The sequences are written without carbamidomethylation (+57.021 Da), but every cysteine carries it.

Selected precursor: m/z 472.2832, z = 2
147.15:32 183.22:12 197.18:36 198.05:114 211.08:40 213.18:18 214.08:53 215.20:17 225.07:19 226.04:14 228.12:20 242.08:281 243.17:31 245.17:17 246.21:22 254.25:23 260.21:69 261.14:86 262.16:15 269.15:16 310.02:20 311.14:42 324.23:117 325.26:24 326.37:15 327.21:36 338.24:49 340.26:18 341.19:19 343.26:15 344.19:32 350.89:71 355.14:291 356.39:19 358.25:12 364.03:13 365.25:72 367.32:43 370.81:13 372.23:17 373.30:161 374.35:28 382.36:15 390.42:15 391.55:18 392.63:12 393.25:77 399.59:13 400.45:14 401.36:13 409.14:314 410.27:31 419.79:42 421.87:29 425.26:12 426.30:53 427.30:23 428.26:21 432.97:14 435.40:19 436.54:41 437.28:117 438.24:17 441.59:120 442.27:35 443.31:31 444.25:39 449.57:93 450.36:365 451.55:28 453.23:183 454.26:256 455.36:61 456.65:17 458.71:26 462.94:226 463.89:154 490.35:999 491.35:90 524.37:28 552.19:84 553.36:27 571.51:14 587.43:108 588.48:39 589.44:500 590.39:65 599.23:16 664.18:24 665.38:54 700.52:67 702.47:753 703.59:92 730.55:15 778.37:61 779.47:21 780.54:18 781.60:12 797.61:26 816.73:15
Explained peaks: y1+ at 147.15; y2+ at 246.21; y3+ at 393.25; y4+ at 490.35; y5+ at 589.44; y6+ at 702.47; y7++ at 409.14; b2+ at 242.08; b3+ at 355.14; b4+ at 454.26; b3-NH3+ at 338.24; b4-NH3+ at 437.28; a2+ at 214.08; a3+ at 327.21; a4+ at 426.30; b4-NH3+ 13C at 438.24; b4+ 13C at 455.36; y4+ 13C at 491.35; y5+ 13C at 590.39; y6+ 13C at 703.59
Top candidate: (+26)-TNLVPFVK (about even)
Neutral mass: 942.552 Da

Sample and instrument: The sample was prepared from Bacillus subtilis subsp. subtilis str. 168. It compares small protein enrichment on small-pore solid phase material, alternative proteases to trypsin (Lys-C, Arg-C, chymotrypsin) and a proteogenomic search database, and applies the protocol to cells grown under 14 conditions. Digestion enzyme: trypsin. Which fragmentation method? CID. Expect fragment mass errors of up to 0.5 m/z.